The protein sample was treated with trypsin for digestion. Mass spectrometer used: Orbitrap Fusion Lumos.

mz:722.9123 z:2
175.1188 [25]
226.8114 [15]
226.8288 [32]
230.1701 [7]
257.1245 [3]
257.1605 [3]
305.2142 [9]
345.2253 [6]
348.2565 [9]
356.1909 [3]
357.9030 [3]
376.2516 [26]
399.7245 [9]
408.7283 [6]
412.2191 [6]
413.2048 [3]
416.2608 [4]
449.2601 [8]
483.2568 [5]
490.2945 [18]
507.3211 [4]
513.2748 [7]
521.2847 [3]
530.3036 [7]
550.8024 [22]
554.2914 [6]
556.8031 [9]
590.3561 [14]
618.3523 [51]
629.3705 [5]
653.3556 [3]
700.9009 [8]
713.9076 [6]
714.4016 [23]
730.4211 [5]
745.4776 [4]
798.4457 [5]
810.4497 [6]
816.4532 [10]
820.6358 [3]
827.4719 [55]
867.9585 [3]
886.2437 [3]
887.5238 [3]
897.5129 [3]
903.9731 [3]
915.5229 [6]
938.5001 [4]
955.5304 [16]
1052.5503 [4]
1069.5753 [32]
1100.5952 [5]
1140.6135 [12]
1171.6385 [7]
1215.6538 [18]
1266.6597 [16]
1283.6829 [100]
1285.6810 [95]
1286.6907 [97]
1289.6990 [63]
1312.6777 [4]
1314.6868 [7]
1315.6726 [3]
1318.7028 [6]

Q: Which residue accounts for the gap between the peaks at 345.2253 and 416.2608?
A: The spacing of 71.0355 matches alanine (A), whose residue mass is 71.0371.

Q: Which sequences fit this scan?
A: [TMTpro]-ANQPTVNAAVR 99%

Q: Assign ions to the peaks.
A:
175.1188 → y1+
345.2253 → y3+
416.2608 → y4+
530.3036 → y5+
629.3705 → y6+
730.4211 → y7+
827.4719 → y8+
955.5304 → y9+
1069.5753 → y10+
376.2516 → b1+
490.2945 → b2+
618.3523 → b3+
816.4532 → b5+
915.5229 → b6+
1100.5952 → b8+
1171.6385 → b9+
257.1605 → y2-NH3+
513.2748 → y5-NH3+
810.4497 → y8-NH3+
938.5001 → y9-NH3+
1052.5503 → y10-NH3+
798.4457 → b5-H2O+
897.5129 → b6-H2O+
348.2565 → a1+
590.3561 → a3+
887.5238 → a6+
713.9076 → prec-H2O++
714.4016 → prec-NH3++
257.1245 → int(NAA)
356.1909 → int(VNAA)
412.2191 → int(PTVN)
483.2568 → int(PTVNA)
554.2914 → int(PTVNAA)
305.2142 → tag ion

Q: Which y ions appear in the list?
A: y1, y3, y4, y5, y6, y7, y8, y9 and y10.

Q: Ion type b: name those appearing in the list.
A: b1, b2, b3, b5, b6, b8 and b9.

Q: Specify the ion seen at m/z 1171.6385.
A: m/z 1171.6385 = b9+; the first 9 residues (ANQPTVNAA), charge 1+.